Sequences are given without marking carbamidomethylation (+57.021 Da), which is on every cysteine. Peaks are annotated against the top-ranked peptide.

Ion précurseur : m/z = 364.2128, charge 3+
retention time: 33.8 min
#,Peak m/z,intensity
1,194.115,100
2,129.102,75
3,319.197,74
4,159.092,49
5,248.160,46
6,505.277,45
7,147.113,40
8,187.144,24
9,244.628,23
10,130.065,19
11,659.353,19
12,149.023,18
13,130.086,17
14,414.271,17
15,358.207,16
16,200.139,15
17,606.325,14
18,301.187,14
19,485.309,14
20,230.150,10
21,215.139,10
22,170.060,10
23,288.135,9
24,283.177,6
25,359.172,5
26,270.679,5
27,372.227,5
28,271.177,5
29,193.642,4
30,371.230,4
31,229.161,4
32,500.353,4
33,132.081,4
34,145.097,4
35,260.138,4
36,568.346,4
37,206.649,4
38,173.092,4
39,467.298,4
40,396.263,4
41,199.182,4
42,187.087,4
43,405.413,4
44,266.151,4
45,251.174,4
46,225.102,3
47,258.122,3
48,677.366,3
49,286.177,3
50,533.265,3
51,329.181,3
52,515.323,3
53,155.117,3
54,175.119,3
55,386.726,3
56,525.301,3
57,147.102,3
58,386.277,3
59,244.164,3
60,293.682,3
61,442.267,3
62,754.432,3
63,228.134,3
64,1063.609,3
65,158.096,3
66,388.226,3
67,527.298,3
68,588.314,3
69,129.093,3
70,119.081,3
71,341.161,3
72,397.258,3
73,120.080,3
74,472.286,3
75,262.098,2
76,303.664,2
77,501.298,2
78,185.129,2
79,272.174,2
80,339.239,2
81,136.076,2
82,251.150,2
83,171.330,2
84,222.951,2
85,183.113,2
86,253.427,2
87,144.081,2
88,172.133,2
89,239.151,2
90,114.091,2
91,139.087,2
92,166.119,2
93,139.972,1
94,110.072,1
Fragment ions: y(1) 147.113 | y(2) 248.160 | y(3) 319.197 | y(4) 505.277 | y(5) 606.325 | y(5) 2+ 303.664 | y(6) 677.366 | b(2) 200.139 | b(3) 301.187 | b(4) 414.271 | b(5) 485.309 | b(6) 2+ 293.682 | y(1)-H2O 129.102 | y(1)-NH3 130.086 | y(2)-H2O 230.150 | y(4)-NH3 2+ 244.628 | y(5)-H2O 588.314 | y(6)-H2O 659.353 | b(2)-NH3 183.113 | b(3)-H2O 283.177 | b(4)-H2O 396.263 | b(5)-H2O 467.298 | b(6)-H2O 568.346 | a(4) 386.277 | precursor-H2O 3+ 358.207 | int AT-CO 145.097 | int AT 173.092 | int LA 185.129 | int TL-CO 187.144 | int TL 215.139 | int WA 258.122 | int TW-CO 260.138 | int TLA 286.177 | int TW 288.135 | int ATW-H2O 341.161 | int ATW 359.172 | imm. W 159.092
Sequences that fit:
* AKTLATWATK [secure]
Elemental formula: C50H83N13O14
Calculated mass: 1089.6182 Da
Mass error: -1.5 ppm
Share of listed intensity explained: 66%
Protein match: Importin subunit beta-1 (KPNB1, Q14974)
Protein positions: 858-867
Species: Homo sapiens
Measured neutral mass: 1089.617 Da
Order not shown by the fragments: A1-K2

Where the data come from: The material is from Homo sapiens. Proteolytic enzyme: trypsin. Peptides were fragmented with HCD.